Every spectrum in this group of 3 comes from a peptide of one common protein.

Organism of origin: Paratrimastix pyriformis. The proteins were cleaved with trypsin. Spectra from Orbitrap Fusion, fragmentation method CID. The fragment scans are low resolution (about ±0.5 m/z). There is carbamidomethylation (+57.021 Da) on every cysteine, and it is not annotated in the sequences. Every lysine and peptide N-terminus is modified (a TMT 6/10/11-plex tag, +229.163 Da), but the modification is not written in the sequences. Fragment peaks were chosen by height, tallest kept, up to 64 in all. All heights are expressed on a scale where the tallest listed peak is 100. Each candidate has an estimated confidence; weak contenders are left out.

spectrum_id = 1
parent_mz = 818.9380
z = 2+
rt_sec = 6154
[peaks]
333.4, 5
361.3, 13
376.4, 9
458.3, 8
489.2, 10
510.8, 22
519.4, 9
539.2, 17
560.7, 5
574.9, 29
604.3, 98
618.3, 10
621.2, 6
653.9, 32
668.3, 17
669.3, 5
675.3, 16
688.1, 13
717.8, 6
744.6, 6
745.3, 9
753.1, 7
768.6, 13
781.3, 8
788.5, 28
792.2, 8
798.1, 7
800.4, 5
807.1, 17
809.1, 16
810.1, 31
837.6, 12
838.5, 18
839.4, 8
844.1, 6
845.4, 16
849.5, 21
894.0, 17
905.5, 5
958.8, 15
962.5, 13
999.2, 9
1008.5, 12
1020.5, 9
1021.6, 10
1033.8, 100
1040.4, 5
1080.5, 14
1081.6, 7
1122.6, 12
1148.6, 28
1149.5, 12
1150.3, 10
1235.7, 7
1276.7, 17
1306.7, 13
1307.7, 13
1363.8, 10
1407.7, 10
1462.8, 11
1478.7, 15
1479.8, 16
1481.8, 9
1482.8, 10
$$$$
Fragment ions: y9 at 1033.8 | b3 at 604.3 | parent-H2O++ at 810.1 | y10++ at 574.9 | y10 at 1148.6 | b5 at 788.5 | y7 at 849.5 | y11 at 1276.7 | b4 at 675.3 | b6 at 845.4 | b1 at 361.3 | y8 at 962.5 | y10 isotope at 1149.5 | b8 at 1122.6 | b7 at 1008.5 | b11 at 1462.8 | b2 at 489.2 | b10 at 1363.8 | b9 at 1235.7 | a1 at 333.4
Putative peptide: MQDALGYNLQVR - confident

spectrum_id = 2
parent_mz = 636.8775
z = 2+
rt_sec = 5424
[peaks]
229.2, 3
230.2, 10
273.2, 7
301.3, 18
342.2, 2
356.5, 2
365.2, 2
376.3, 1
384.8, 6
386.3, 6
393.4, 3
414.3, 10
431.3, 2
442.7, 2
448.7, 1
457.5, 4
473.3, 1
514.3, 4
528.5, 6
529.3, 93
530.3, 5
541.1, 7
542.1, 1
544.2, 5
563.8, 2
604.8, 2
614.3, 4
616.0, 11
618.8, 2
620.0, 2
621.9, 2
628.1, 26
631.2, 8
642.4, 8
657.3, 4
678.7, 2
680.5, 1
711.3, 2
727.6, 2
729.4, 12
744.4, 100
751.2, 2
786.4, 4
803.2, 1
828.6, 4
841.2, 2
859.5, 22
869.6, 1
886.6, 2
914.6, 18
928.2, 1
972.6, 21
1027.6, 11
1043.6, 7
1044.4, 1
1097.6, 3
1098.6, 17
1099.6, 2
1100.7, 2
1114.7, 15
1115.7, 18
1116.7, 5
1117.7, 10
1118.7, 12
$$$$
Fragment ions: y7 at 744.4 | b3 at 529.3 | parent-H2O++ at 628.1 | y8 at 859.5 | y9 at 972.6 | b7 at 914.6 | b1 at 301.3 | b9 at 1098.6 | b5 at 729.4 | b8 at 1027.6 | b2 at 414.3 | y6 at 631.2 | b4 at 642.4 | a1 at 273.2 | a2 at 386.3 | b3 isotope at 530.3 | y5 at 544.2 | b6 at 786.4 | y2-NH3 at 229.2 | b9 isotope at 1099.6
Putative peptide: AIDLSGQLAR - confident

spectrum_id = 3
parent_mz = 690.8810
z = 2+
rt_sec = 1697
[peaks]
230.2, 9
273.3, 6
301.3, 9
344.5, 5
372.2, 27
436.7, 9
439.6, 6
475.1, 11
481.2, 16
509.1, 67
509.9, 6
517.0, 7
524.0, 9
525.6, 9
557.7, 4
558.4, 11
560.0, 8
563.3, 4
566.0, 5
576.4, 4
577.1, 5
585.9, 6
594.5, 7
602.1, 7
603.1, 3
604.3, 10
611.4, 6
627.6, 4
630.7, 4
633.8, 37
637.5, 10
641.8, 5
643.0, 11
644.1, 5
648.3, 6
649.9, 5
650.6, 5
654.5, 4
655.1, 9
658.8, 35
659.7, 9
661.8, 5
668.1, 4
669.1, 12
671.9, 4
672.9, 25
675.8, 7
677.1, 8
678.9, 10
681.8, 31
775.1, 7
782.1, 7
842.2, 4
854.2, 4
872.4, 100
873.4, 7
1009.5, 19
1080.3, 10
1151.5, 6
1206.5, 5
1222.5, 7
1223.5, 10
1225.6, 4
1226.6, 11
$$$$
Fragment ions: y9 at 872.4 | b3 at 509.1 | parent-H2O++ at 681.8 | b2 at 372.2 | y10 at 1009.5 | a3 at 481.2 | b8++ at 475.1 | y11 at 1080.3 | y9++ at 436.7 | b1 at 301.3 | b5 at 677.1 | y9 isotope at 873.4 | a1 at 273.3 | b3 isotope at 509.9 | b11 at 1206.5
Putative peptide: AAHPASNATVGR - confident

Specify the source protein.
CYRIA/CYRIB Rac1 binding domain-containing protein (PAPYR_10891, A0ABQ8UC67).

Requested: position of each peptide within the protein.
MQDALGYNLQVR (37-48), AAHPASNATVGR (472-483), AIDLSGQLAR (895-904).

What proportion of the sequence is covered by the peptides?
2%, that is 34 of 1400 residues.